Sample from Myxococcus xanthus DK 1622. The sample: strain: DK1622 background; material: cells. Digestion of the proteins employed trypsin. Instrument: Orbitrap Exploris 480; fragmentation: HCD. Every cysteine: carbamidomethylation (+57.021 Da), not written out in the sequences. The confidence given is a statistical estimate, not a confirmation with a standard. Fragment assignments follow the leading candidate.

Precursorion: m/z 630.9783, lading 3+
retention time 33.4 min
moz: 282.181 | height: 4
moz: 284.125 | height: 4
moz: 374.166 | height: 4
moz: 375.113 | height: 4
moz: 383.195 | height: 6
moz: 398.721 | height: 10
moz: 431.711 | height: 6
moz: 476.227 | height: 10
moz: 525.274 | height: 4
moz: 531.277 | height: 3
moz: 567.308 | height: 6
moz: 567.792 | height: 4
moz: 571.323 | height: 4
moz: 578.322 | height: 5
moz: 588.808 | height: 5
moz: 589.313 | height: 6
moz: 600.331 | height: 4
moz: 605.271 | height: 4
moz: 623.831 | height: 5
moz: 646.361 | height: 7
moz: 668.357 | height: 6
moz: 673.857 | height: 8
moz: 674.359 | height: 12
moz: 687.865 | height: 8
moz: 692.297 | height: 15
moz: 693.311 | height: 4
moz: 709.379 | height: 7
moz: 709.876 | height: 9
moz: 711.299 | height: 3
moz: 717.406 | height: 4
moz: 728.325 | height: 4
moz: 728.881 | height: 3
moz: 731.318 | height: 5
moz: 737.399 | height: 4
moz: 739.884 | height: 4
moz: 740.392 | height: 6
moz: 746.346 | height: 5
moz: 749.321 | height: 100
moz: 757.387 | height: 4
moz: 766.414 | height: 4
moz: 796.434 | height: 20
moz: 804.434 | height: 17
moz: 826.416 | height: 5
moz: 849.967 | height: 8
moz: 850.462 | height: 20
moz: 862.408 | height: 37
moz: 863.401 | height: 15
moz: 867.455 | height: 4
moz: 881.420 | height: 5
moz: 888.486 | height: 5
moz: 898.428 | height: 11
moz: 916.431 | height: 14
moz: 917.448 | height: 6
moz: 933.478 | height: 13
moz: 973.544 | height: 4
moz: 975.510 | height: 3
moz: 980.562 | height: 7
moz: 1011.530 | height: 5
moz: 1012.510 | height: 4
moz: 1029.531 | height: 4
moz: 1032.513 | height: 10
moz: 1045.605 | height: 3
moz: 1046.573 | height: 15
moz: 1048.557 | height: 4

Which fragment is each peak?
374.17 → b4
431.71 → y7^2
476.23 → y3
605.27 → y4
692.30 → y5
728.33 → b8-18
731.32 → y6-18
746.35 → b8
749.32 → y6
862.41 → y7
898.43 → b10-18
916.43 → b10
1011.53 → b11-18
1012.51 → b11-17
1029.53 → b11
1032.51 → y9

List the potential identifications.
SANTDLSGLGLIGSEWDR (confident, 99%)

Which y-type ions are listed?
y3, y4, y5, y6, y7 and y9.